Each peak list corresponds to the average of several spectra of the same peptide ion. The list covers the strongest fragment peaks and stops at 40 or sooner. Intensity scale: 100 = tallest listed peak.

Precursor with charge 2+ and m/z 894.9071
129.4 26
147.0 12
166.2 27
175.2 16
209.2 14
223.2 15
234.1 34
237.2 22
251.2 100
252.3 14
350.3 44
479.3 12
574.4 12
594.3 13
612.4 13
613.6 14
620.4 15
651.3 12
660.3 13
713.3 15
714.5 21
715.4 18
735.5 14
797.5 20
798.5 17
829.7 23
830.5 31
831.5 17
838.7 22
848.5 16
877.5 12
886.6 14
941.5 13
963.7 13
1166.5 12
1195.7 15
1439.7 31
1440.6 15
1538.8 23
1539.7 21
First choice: LHVEDTMDIDNSNASK (prob. 0.99)
Modifications: none
Monoisotopic mass: 1787.7996 Da
Intensity explained: 58%
Bonds covered: 10 of 15
Stretches of unproven order: T6-M7, N11-A14, S15-K16
Ions assigned:
223.2: a2
234.1: y2
251.2: b2
350.3: b3
479.3: b4
594.3: b5
620.4: y6
735.5: y7
829.7: y15-H2O^2
830.5: y8-H2O
838.7: y15^2
848.5: y8
941.5: b8
963.7: y9
1195.7: y11
1439.7: y13
1440.6: y13+i
1538.8: y14
1539.7: y14+i

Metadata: The specimen is from Zea mays. Fragmented by HCD. Expect fragment mass errors of up to 0.5 m/z.